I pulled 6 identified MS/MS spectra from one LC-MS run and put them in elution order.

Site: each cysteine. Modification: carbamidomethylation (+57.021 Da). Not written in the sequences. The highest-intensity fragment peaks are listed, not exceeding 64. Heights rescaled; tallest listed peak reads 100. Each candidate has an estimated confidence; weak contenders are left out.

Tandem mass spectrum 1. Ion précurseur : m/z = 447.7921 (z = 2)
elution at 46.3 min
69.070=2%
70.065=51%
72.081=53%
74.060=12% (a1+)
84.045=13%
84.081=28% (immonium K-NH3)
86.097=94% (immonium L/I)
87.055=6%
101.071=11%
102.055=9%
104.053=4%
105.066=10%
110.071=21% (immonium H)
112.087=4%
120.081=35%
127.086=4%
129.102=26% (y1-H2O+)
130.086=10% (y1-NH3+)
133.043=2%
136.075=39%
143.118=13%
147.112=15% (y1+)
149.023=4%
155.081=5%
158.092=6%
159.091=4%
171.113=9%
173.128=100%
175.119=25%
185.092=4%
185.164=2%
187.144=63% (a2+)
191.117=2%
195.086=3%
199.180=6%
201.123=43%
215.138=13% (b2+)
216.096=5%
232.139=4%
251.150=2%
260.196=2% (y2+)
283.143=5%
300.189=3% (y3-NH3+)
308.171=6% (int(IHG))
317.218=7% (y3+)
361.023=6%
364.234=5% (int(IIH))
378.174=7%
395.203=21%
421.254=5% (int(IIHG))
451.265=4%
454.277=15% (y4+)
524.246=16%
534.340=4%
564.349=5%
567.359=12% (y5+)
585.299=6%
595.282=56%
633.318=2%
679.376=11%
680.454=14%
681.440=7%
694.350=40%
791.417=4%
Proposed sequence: TLIIHGLK
Match confidence: 99%
Probable co-eluting peptide: SLVAEYGR (2+), giving y1+ 175.119, b2+ 201.123, y2+ 232.139, y3+ 395.203, y4+ 524.246, y5+ 595.282, y6+ 694.350

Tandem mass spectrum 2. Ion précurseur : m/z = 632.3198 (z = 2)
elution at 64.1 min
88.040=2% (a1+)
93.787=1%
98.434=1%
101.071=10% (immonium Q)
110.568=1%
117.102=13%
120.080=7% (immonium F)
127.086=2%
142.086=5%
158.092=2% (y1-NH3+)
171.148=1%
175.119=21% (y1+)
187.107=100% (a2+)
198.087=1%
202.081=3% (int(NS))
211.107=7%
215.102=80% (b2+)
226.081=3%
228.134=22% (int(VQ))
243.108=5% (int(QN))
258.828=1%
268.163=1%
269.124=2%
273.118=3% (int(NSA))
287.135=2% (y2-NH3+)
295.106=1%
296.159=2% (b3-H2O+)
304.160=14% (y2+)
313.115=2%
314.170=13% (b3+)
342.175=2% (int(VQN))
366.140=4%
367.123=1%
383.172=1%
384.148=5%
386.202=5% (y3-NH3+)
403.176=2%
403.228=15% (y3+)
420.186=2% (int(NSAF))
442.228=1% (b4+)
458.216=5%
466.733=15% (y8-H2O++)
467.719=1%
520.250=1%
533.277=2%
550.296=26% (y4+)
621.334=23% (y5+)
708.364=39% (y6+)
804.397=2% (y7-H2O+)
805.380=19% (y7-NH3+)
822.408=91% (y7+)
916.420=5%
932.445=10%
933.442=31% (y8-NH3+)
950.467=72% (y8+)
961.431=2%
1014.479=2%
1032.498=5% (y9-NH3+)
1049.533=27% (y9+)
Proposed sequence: DVVQNSAFVER
Match confidence: 99%

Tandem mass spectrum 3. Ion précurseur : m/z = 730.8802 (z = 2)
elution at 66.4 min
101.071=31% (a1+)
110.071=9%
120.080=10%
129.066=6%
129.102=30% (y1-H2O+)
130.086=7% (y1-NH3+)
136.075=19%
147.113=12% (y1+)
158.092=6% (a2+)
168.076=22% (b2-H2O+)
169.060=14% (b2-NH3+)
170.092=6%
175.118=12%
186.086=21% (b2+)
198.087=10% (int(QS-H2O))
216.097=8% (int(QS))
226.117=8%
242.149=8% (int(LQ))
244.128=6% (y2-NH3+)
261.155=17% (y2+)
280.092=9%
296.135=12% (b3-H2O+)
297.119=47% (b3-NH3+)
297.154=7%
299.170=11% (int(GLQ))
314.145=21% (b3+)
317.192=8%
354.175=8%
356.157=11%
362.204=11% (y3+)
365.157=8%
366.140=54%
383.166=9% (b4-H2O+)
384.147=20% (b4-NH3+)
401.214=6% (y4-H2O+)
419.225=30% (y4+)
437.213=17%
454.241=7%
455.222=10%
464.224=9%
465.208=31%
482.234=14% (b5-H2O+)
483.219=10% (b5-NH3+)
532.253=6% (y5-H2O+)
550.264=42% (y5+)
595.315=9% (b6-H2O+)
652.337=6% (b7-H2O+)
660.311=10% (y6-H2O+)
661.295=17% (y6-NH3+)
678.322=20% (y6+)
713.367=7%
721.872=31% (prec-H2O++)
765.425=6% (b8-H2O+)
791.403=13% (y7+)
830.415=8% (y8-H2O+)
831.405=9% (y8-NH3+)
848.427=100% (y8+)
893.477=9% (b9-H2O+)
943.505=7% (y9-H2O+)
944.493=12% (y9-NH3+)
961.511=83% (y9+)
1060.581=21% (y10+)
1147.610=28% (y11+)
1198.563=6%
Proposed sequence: QGQSVIGLQMGTNK
Match confidence: 99%

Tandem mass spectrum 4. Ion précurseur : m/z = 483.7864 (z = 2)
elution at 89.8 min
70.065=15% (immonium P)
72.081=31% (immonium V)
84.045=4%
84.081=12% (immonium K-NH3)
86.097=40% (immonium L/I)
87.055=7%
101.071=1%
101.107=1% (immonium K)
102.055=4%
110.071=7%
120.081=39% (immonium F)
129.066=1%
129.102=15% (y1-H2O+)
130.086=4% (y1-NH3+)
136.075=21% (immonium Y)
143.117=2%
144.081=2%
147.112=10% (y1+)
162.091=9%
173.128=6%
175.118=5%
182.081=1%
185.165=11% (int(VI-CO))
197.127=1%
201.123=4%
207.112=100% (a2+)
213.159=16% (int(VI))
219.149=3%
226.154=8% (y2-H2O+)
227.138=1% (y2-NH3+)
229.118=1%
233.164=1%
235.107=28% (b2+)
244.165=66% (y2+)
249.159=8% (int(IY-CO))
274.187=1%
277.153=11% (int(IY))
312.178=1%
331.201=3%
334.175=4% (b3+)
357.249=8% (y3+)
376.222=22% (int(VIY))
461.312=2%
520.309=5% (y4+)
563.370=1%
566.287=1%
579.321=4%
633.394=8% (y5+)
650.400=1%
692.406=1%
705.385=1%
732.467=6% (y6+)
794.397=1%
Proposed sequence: SFVIYIPK
Match confidence: 99%

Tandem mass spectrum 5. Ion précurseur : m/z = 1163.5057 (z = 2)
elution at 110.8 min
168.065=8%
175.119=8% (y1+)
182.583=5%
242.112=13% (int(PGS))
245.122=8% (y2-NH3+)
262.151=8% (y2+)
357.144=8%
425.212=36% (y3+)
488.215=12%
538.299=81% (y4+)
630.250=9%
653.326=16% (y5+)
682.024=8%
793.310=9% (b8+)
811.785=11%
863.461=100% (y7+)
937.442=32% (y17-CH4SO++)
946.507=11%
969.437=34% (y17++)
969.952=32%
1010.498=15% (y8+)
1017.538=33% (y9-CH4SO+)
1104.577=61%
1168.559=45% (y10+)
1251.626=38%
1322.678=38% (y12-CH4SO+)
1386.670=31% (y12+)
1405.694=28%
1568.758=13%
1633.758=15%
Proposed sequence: GESDPGSYM[Oxidation]AFSAM[Oxidation]PLDIYSR
Match confidence: 99%

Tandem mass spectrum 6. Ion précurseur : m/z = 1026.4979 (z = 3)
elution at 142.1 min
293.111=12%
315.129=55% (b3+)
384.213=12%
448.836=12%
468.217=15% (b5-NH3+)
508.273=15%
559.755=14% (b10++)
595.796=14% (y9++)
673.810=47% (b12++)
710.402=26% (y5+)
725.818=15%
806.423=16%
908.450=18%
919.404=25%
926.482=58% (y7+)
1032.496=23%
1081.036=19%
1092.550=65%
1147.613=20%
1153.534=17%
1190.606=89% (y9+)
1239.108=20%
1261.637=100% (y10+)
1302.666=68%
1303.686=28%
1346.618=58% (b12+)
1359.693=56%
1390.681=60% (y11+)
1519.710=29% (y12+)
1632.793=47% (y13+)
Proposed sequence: NAEIGNKDFELDVLEEAYTSEHWLVR
Match confidence: 90%

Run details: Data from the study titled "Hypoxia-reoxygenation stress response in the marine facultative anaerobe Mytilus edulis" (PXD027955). The sample was prepared from Mytilus edulis. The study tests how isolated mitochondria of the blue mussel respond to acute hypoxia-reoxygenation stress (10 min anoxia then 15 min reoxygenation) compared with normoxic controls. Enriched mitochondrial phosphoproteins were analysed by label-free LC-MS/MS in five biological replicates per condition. Proteolysis was carried out with trypsin. The instrument was Q Exactive.